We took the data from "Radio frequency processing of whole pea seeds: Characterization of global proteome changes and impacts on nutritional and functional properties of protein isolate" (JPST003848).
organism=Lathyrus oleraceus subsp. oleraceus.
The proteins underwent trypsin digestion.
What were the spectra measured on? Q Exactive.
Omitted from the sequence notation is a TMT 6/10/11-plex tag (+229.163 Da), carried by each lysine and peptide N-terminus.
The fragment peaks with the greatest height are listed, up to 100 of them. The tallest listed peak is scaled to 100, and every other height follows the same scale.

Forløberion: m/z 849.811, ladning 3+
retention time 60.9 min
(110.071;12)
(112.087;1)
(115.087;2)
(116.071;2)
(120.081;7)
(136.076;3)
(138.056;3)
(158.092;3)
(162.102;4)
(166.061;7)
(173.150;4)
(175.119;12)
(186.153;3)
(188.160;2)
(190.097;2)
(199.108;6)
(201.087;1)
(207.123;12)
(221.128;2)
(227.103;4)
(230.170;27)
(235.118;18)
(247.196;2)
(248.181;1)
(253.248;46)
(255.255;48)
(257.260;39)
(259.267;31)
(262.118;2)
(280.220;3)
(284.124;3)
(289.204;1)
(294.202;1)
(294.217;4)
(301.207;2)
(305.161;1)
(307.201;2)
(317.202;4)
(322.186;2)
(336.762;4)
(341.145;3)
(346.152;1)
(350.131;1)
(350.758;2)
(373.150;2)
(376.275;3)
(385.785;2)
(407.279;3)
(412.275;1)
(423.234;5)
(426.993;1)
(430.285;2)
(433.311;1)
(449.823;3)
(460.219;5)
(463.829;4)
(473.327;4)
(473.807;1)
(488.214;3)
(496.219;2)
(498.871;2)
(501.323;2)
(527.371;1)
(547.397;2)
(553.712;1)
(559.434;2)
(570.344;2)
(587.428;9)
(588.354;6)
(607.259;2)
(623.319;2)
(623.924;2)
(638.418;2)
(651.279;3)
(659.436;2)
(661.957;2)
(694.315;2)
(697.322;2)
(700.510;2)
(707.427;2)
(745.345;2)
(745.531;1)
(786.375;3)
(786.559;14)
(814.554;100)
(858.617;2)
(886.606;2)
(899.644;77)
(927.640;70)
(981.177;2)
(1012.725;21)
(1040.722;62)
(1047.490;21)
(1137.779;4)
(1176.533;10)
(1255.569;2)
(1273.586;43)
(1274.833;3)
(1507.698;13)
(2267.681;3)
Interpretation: KLNLLPHPEGGFYAETFR (almost certain)
Formula: C114[13C]8H185N27[15N]2O30 | Monoisotopic mass: 2546.4051 Da | Share of listed intensity explained: 67% | Cleavages seen: 14 of 17 | Organism: Pisum sativum | Order not fixed by the main ion series: G10-F12, A14-E15
Fragment annotation: imm(H) = 110.07; imm(R-17) = 112.09; imm(F) = 120.08; imm(Y) = 136.08; y1-17 = 158.09; y1 = 175.12; internal PE-28 = 199.11; internal AE = 201.09; internal PH-28 = 207.12; internal PE = 227.10; intact tag = 230.17; internal PH = 235.12; internal GGF = 262.12; internal PEG = 284.12; b1(2+) = 294.22; y2-17 = 305.16; y2 = 322.19; internal PEGG = 341.15; b2(2+) = 350.76; y3 = 423.23; internal PEGGF = 488.21; a1 = 559.43; b1 = 587.43; y5 = 623.32; internal PEGGFY = 651.28; b2 = 700.51; y13-18(2+) = 745.35; y6 = 786.38; a3 = 786.56; b3 = 814.55; a4 = 899.64; b4 = 927.64; a5 = 1012.73; b5 = 1040.72; y9 = 1047.49; b6 = 1137.78; y10 = 1176.53; y11-18 = 1255.57; y11 = 1273.59; b7 = 1274.83; y13 = 1507.70